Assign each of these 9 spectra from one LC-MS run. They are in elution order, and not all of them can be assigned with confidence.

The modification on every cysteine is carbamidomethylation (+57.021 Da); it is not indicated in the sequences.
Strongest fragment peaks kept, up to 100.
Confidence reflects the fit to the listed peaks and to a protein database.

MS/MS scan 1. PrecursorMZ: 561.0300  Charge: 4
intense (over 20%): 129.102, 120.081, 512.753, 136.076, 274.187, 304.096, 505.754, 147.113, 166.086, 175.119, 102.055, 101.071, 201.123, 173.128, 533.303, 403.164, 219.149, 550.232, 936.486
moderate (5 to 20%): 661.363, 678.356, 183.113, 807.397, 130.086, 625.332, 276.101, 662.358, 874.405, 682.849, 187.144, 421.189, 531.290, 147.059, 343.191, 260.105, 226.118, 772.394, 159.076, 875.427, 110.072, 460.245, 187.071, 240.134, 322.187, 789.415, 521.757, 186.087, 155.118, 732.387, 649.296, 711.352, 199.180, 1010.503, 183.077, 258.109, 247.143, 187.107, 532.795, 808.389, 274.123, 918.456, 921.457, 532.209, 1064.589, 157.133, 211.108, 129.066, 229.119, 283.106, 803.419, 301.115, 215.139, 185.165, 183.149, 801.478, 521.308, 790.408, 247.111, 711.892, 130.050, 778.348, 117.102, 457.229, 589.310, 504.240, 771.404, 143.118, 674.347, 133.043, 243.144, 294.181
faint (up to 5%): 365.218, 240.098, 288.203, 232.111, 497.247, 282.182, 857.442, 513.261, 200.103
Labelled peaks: 101.071 Q immonium; 102.055 E immonium; 120.081 F immonium; 129.102 y1-H2O; 130.086 y1-NH3; 147.113 y1; 186.087 internal GAG; 301.115 internal DGQ; 421.189 b3; 457.229 internal EVEV; 532.795 y10++; 533.303 y5; 550.232 b4; 625.332 y12++; 649.296 b5; 661.363 y7; 682.849 y13++; 732.387 y14++; 771.404 y8-H2O; 772.394 y8-NH3; 778.348 b6; 789.415 y8; 874.405 b16-H2O++; 936.486 y9; 1064.589 y10
Suggested sequence: [+43.0058]-FVMEVEVDGQKFQGAGSNKK
Probability correct: 0.99
Also possible: n/a
Molecular formula: C97H153N27O32S | Monoisotopic mass: 2240.0896 Da | Precursor mass error: +0.6 ppm | Protein's organism: Homo sapiens | Stretches of unproven order: F1-M3, G9-Q10, G14-A15, G16-K19

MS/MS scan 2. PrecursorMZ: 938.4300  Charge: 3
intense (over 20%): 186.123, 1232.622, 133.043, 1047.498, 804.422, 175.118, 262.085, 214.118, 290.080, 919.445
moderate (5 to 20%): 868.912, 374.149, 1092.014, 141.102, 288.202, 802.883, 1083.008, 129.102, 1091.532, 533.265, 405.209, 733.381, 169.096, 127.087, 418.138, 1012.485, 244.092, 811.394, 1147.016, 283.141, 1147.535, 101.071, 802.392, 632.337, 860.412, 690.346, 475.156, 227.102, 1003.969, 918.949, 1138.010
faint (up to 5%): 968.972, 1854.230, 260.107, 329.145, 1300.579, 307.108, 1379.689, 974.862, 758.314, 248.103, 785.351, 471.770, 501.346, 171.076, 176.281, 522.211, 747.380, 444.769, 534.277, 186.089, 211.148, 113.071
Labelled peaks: 101.071 Q immonium; 133.043 C(cam) immonium; 175.118 y1; 186.123 a2; 214.118 b2; 244.092 internal DQ; 260.107 internal VC; 262.085 internal CE-CO; 290.080 internal CE; 374.149 b3; 405.209 y3; 533.265 y4; 632.337 y5; 690.346 y12++; 733.381 y6; 802.392 y14-H2O++; 802.883 y14-NH3++; 804.422 y7; 811.394 y14++; 868.912 y15++; 919.445 y8; 968.972 y17++; 1003.969 y18-NH3++; 1012.485 y18++; 1047.498 y9; 1083.008 y20-NH3++; 1091.532 y20++; 1147.535 y21-NH3++; 1232.622 y11; 1300.579 y23++; 1379.689 y12
Suggested sequence: NVCEQ[+0.9840]GTSTVDQNFGKQDATVQTER
Probability correct: 0.65
Also possible: NVCEQGTSTVDQNFGKQDATVQTER selected as M+1 (0.30)
Protein's organism: Homo sapiens

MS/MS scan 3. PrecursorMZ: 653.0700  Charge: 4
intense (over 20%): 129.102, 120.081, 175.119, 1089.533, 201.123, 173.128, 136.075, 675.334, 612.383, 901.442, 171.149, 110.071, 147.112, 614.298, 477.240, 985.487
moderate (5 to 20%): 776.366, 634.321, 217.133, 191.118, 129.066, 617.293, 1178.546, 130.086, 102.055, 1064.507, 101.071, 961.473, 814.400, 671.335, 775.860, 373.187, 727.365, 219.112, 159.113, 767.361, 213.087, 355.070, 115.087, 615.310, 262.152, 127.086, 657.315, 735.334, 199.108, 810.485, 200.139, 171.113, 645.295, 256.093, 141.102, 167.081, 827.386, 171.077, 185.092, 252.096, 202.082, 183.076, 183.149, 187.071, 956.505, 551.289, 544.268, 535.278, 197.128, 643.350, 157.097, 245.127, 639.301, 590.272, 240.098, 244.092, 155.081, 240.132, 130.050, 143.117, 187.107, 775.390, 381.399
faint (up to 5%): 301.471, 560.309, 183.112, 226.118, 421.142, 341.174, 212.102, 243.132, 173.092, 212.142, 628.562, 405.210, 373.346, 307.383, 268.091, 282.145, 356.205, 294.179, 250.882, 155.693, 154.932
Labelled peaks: 101.071 Q immonium; 110.071 H immonium; 120.081 F immonium; 136.075 Y immonium; 157.097 internal SP-CO; 167.081 internal SP-H2O; 173.128 a2; 175.119 y1; 183.112 b2-H2O; 185.092 internal SP; 197.128 internal PV; 201.123 b2; 243.132 y6+++; 245.127 y2-NH3; 262.152 y2; 373.187 y3-NH3; 477.240 y4; 614.298 y5; 645.295 y11-NH3++; 657.315 b7-H2O; 675.334 b7; 767.361 y13-NH3++; 775.860 y13++; 814.400 y7; 901.442 y8; 1064.507 y9; 1178.546 y10
Suggested sequence: SLSKGDSPVTSPFQNYSSIHSQSR
Probability correct: 0.99
Also possible: n/a
Molecular formula: C111H173N33O40 | Monoisotopic mass: 2608.2518 Da | Precursor mass error: -0.3 ppm | Protein's organism: Homo sapiens | Stretches of unproven order: S1-L2, S3-S7, P8-S11, P12-Q14, S21-Q22

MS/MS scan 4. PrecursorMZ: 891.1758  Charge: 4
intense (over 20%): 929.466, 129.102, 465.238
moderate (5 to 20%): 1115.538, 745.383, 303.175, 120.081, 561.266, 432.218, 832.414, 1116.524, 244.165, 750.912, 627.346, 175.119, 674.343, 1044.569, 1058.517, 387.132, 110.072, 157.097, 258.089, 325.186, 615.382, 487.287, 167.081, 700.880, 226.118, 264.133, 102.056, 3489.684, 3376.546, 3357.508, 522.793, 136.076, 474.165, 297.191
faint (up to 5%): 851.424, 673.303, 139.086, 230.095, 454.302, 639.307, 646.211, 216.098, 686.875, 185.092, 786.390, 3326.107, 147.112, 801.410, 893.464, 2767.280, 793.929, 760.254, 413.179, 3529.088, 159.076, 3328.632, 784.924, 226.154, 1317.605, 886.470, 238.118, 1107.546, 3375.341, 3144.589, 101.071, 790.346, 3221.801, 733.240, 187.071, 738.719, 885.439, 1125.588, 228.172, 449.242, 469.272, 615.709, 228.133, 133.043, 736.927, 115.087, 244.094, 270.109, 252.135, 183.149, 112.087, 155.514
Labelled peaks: 101.071 Q immonium; 102.056 E immonium; 112.087 R-NH3 immonium; 120.081 F immonium; 129.102 internal VG-CO; 133.043 C(cam) immonium; 157.097 internal VG; 159.076 internal SA; 167.081 internal SP-H2O; 175.119 y1; 185.092 internal SP; 187.071 internal GE; 216.098 internal NT; 226.118 internal PGA; 226.154 internal KP; 228.133 internal GAV; 228.172 internal VK; 230.095 internal PC-CO; 258.089 internal PC; 303.175 y2; 325.186 internal PGAV; 387.132 internal PCE; 432.218 y3; 465.238 y8++; 469.272 b5-H2O; 474.165 internal SPCE; 487.287 b5; 561.266 y4; 615.382 b6; 627.346 b14++; 646.211 internal PCESGD; 674.343 y5; 700.880 b15++; 745.383 y6; 784.924 b17-H2O++; 793.929 b17++; 832.414 y7; 929.466 y8; 1058.517 y9; 1115.538 y10; 1116.524 b23++
Suggested sequence: KSATVKPGAVGAGEFVSPCESGDNTGEPSALEEQR
Probability correct: 0.90
Also possible: n/a
Molecular formula: C148H237N43O57S | Monoisotopic mass: 3560.6689 Da | Precursor mass error: +1.5 ppm | Protein's organism: Homo sapiens | Stretches of unproven order: K1-V5, P7-E14, V16-S17, P18-D23, N24-T25

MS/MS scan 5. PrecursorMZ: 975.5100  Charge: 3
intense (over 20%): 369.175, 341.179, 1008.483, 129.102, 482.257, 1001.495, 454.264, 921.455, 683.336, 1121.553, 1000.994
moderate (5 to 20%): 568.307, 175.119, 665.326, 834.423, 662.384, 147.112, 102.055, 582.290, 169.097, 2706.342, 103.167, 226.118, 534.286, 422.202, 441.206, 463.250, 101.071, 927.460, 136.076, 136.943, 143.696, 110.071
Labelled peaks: 101.071 Q immonium; 129.102 y1-H2O; 147.112 y1; 169.097 internal PA; 341.179 a4; 369.175 b4; 441.206 internal PASGQ; 454.264 a5; 463.250 y5; 482.257 b5; 534.286 y6; 662.384 y7; 665.326 b7-H2O; 683.336 b7; 834.423 y9; 921.455 y10; 1000.994 y22++; 1001.495 y22++ isotope; 1008.483 y11
Suggested sequence: [-17.0265]-QGSLINSLKPSGPTPASGQLSSGDKASGTAK
Probability correct: 0.90
Also possible: n/a
Molecular formula: C123H206N36O46 | Monoisotopic mass: 2923.4887 Da | Precursor mass error: +6.7 ppm | Protein's organism: Homo sapiens | Stretches of unproven order: Q1-L4, N6-S7, L8-K9, P10-L20, G23-D24, S27-A30

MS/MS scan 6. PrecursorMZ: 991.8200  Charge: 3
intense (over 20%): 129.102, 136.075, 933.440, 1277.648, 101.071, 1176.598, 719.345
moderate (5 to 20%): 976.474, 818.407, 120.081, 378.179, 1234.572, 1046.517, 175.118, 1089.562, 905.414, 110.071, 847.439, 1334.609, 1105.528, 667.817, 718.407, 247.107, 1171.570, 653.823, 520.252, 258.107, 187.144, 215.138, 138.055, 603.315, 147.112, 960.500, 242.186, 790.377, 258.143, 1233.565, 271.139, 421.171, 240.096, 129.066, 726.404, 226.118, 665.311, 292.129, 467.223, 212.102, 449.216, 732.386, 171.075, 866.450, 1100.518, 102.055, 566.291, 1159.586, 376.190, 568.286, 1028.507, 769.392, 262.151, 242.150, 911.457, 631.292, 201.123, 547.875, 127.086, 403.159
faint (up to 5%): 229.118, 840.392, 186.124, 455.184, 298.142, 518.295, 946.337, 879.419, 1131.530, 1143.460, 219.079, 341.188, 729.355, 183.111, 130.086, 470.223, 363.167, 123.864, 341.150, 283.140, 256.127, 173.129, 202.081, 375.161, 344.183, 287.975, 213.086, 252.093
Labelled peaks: 101.071 Q immonium; 102.055 E immonium; 129.102 y1-H2O; 130.086 y1-NH3; 136.075 Y immonium; 147.112 y1; 242.186 b2; 258.143 y2-H2O; 363.167 internal YQA; 403.159 internal EQY-H2O; 421.171 internal EQY; 518.295 y4; 718.407 y6; 732.386 b7; 790.377 b14-H2O++; 840.392 b15-NH3++; 847.439 y7; 960.500 b9; 1089.562 y9; 1159.586 y10-NH3; 1176.598 y10; 1234.572 b11-NH3; 1277.648 y11
Suggested sequence: LKTSTSNVEQYQAM[+15.9949]VTSLEESLNKEK
Probability correct: 0.90
Also possible: n/a
Molecular formula: C125H209N33O48S | Monoisotopic mass: 2972.4648 Da | Precursor mass error: -9.0 ppm | Protein's organism: Homo sapiens | Stretches of unproven order: L1-K2, T3-N7, V8-E9, Q10-V15, L18-E19, S21-L22, N23-E25

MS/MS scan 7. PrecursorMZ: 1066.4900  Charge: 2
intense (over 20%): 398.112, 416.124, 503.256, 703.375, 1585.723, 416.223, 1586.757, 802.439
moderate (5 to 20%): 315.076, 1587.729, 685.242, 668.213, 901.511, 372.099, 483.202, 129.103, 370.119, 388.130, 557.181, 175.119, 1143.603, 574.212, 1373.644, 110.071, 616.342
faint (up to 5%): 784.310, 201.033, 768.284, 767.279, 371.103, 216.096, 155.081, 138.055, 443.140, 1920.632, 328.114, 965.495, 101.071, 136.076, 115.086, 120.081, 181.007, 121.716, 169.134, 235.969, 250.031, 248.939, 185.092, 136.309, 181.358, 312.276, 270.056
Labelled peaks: 101.071 Q immonium; 155.081 internal PG; 175.119 y1; 185.092 internal SP; 216.096 internal NT; 315.076 b3-NH3; 328.114 internal PDD; 416.124 b4-NH3; 416.223 y4; 443.140 internal PDDD; 503.256 y5; 557.181 internal PDDDN; 616.342 y6; 685.242 internal PDDDNQ; 703.375 y7; 802.439 y8; 901.511 y9; 1143.603 y11; 1373.644 y13; 1585.723 y15
Suggested sequence: CGNTIPDDDNQVVSLSPGSR selected as M+1
Probability correct: 0.80
Also possible: CGN[+0.9840]TIPDDDNQVVSLSPGSR (0.10)
Protein's organism: Homo sapiens

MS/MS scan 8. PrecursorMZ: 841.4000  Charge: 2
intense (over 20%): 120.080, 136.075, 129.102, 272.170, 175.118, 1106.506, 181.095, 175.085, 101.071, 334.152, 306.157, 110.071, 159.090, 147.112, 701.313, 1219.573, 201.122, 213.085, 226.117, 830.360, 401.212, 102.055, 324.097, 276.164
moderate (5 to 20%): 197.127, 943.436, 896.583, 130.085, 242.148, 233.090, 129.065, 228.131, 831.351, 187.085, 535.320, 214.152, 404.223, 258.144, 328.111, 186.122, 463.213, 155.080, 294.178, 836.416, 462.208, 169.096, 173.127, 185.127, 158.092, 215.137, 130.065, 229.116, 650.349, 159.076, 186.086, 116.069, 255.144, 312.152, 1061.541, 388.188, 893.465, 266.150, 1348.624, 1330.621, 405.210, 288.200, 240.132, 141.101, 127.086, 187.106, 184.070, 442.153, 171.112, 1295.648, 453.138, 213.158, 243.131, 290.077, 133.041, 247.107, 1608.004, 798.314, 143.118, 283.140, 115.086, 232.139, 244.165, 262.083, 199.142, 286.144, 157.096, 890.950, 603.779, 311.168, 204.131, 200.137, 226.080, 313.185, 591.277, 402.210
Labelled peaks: 101.071 Q immonium; 102.055 E immonium; 120.080 F immonium; 136.075 Y immonium; 158.092 y1-NH3; 159.090 W immonium; 175.118 y1; 255.144 y2-NH3; 272.170 y2; 306.157 a2; 334.152 b2; 401.212 y3; 405.210 internal QIY; 462.208 b3; 463.213 y8-H2O++; 701.313 y6; 830.360 y7; 943.436 y8; 1106.506 y9; 1219.573 y10; 1330.621 y11-NH3
Suggested sequence: FWQIYIEGQDEPR selected as M+1
Probability correct: 0.50
Also possible: FWQ[+0.9840]IYIEGQDEPR (0.40)
Protein's organism: Homo sapiens

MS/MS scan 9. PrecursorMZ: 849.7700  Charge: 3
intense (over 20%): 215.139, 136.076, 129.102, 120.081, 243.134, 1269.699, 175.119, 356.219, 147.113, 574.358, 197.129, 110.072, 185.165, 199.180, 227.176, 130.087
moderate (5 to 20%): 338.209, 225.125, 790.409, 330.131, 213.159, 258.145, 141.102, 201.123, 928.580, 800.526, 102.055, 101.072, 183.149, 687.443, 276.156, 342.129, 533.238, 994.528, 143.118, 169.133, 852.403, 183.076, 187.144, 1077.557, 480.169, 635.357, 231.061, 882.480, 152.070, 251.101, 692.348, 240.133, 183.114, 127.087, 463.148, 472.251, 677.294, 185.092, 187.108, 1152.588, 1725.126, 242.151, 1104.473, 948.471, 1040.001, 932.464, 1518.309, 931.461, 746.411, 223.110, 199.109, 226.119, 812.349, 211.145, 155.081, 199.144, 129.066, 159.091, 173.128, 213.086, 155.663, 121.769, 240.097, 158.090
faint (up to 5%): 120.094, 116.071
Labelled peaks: 101.072 internal GA-CO; 102.055 a1; 129.066 internal GA; 129.102 y1-H2O; 130.087 y1-NH3; 136.076 Y immonium; 147.113 y1; 185.092 internal DP-CO; 185.165 internal LV-CO; 199.180 internal II-CO; 213.086 internal DP; 213.159 internal LV; 215.139 a2; 223.110 internal YS-CO; 225.125 b2-H2O; 227.176 internal II; 231.061 internal DD; 242.151 internal GAL; 243.134 b2; 251.101 internal YS; 258.145 y2-H2O; 276.156 y2; 330.131 internal VDD; 338.209 b3-H2O; 342.129 internal DPE; 356.219 b3; 574.358 y5; 635.357 y12++; 687.443 y6; 800.526 y7; 928.580 y9; 932.464 y17++; 1152.588 y21++; 1269.699 y12
Suggested sequence: EIILVDDYSNDPEDGALLGKIEK selected as M+1
Probability correct: 0.90
Also possible: n/a
Molecular formula: C112H180N26O41 | Monoisotopic mass: 2545.2799 Da | Protein's organism: Homo sapiens | Stretches of unproven order: E1-I2, L4-D6, D7-D11, P12-D14, G15-A16, G19-I21

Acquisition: Sample species: Homo sapiens. Systematic proteome study of primary human endothelial cells and fibroblasts activated with interleukin 1-beta, fractionated into secreted, cytoplasmic and nuclear proteins to define cell type-specific inflammatory signatures. This dataset holds the nuclear protein fraction of stimulated endothelial cells (HUVEC). Sample conditions: strain: HUVEC (primary human umbilical vein endothelial cells); material: endothelial cells; treatment: interleukin 1-beta; extract: nuclear protein fraction; method: label-free DDA, Q Exactive. The proteins underwent trypsin digestion. For these spectra the fragmentation method was HCD.